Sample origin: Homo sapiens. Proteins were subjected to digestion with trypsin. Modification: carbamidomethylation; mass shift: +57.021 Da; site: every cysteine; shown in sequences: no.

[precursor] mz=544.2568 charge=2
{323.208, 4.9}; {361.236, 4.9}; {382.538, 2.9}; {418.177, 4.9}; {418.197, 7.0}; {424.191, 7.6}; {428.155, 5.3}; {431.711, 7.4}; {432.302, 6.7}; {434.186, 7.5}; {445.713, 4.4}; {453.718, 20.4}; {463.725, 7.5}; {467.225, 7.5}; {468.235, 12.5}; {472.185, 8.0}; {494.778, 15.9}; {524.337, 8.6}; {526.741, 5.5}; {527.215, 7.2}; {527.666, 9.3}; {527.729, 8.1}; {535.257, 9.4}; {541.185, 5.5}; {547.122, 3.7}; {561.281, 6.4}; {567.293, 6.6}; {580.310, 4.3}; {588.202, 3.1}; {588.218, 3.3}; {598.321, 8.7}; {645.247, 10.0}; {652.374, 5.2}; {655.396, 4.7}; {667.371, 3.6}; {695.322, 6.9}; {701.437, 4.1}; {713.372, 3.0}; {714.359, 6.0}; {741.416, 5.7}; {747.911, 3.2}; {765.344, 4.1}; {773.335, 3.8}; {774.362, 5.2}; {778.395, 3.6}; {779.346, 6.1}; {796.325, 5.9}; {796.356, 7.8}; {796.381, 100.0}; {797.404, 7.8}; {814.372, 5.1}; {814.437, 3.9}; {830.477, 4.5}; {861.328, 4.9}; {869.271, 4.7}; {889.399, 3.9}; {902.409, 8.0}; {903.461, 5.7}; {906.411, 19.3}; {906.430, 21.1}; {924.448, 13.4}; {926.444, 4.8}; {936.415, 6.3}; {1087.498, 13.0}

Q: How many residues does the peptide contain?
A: Residue count: 8.

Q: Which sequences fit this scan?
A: YQTDLYER [99%]

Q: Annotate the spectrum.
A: 453.718 (y7-H2O²⁺) | 467.225 (y3) | 535.257 (parent-H2O²⁺) | 580.310 (y4) | 779.346 (y6-NH3) | 796.381 (y6) | 906.430 (y7-H2O) | 924.448 (y7)

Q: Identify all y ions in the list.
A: y3, y4, y6 and y7.